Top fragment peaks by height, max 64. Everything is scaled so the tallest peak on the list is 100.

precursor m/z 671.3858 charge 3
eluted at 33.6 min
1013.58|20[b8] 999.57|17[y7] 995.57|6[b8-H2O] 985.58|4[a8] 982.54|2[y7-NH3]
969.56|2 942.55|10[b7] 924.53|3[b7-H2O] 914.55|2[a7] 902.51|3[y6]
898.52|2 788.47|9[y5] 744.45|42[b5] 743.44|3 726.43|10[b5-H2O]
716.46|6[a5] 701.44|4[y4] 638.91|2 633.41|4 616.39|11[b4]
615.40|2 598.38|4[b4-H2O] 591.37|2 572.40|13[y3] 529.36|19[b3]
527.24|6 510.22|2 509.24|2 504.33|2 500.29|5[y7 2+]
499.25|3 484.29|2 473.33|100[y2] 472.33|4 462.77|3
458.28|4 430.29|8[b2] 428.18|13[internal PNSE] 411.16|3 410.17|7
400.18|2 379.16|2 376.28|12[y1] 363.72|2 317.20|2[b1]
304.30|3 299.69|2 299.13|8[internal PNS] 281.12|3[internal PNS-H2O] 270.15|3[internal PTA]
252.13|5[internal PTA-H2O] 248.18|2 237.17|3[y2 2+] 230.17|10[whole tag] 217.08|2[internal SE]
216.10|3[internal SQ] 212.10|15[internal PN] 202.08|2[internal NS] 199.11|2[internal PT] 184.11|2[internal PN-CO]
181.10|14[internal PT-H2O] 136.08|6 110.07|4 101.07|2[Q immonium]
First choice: [+229.1629]-SLVSQPTAPNSEVPK[+229.1629]
Certainty: very high, 99%
Not ruled out: none close
Elemental formula: C83[13C]8H152N20[15N]2O28; Mass error: +0.0 ppm; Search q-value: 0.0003; From protein: FERM, ARHGEF and pleckstrin domain-containing protein 1 (Farp1, F1LYQ8); Residues: 373-387; Order not shown by the fragments: P6-T7

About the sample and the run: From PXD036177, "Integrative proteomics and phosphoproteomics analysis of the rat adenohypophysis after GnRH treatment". Biological source: Rattus norvegicus. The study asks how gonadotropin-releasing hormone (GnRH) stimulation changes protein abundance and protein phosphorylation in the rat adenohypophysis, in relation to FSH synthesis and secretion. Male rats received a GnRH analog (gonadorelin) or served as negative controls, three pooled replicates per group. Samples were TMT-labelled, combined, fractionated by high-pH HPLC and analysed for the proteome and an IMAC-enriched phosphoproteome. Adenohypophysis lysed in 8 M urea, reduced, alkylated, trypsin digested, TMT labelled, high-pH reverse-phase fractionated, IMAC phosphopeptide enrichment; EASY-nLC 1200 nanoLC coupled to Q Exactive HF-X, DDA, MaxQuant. Experimental condition: material: adenohypophysis; multiplexed conditions: negative control and GnRH (gonadorelin) treated. Digestion enzyme: trypsin. The fragments were produced by HCD.